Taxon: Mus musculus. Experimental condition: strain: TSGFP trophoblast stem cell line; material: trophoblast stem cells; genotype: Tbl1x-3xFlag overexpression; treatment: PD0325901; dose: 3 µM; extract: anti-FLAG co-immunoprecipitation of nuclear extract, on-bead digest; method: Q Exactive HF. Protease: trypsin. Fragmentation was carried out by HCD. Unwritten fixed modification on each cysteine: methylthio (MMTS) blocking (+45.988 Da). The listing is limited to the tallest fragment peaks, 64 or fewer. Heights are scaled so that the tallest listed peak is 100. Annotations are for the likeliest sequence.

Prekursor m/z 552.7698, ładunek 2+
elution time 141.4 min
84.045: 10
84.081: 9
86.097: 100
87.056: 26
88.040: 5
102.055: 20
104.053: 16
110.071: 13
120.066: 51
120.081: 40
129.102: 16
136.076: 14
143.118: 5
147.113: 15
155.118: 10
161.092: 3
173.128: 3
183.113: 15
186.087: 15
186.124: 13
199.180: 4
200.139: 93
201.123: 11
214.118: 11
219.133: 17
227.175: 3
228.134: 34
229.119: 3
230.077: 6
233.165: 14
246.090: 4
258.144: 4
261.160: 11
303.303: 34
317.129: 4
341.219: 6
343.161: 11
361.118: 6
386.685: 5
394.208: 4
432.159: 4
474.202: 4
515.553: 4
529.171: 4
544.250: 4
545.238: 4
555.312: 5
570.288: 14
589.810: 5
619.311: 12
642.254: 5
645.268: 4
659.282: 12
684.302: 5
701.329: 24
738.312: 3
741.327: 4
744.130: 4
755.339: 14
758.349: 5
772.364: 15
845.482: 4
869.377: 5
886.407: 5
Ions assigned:
| m/z | ion |
|---|---|
| 120.066 | y1 +T |
| 219.133 | y2 +V |
| 228.134 | b2 +NI |
| 341.219 | b3 +L |
| 570.288 | b5 +DN |
| 701.329 | b6 +M |
| 772.364 | b7 +A |
| 886.407 | b8 +N |
| 102.055 | y1-H2O |
| 201.123 | y2-H2O |
| 684.302 | b6-NH3 |
| 755.339 | b7-NH3 |
| 869.377 | b8-NH3 |
| 87.056 | a1 |
| 200.139 | a2 |
| 186.087 | internal AN |
| 186.124 | internal NV-CO |
| 199.180 | internal IL-CO |
| 214.118 | internal NV |
| 227.175 | internal IL |
| 229.119 | internal LD |
| 230.077 | internal DN |
| 246.090 | internal NM |
| 317.129 | internal NMA |
| 343.161 | internal LDN |
| 361.118 | internal DNM |
| 474.202 | internal LDNM |
| 86.097 | imm. L/I |
| 88.040 | imm. D |
| 104.053 | imm. M |
Sequence: NILDNMANVT
Chance of being right: 99%
Calculated mass: 1103.5281 Da
Matched intensity: 64%
Cleavages seen: 7 of 9
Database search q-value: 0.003
Protein: Pre-mRNA-processing factor 40 homolog A (Prpf40a, Q9R1C7)
Measured neutral mass: 1103.525 Da
Order not fixed by the main ion series: N1-I2, D4-N5